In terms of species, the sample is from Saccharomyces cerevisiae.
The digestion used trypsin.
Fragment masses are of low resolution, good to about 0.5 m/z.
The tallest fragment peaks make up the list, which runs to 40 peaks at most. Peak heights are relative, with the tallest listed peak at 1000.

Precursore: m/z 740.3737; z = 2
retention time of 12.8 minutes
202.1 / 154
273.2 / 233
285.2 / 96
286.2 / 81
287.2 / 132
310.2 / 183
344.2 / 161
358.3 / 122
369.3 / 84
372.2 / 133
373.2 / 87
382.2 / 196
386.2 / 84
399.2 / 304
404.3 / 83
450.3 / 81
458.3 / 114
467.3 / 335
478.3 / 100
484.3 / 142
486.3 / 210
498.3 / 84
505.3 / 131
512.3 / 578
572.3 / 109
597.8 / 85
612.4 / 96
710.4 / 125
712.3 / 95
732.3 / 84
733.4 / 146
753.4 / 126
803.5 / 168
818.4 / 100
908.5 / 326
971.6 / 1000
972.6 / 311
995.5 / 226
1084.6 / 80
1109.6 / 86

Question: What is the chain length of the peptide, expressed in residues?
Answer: It has 14 residues.

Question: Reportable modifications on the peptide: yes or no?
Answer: No.

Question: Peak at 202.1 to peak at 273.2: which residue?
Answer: The gap amounts to 71.1; the matching residue is alanine (A) at residue mass 71.0.

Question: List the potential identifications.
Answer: SNAVLSPTPQVTEH (99%)

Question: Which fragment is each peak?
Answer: 467.3 (b5-H2O), 908.5 (y8), 273.2 (b3), 995.5 (y9 or b10), 344.2 (a4), 202.1 (b2), 372.2 (b4), 753.4 (b8-NH3), 710.4 (y6), 572.3 (b6), 285.2 (y2), 386.2 (y3), 498.3 (y9^2)

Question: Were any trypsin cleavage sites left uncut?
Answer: Zero.

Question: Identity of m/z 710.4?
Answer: The peak at m/z 710.4 comes from y6, that is, the last 6 residues (PQVTEH), charge 1+.

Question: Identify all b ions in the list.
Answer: b2, b3, b4 and b6.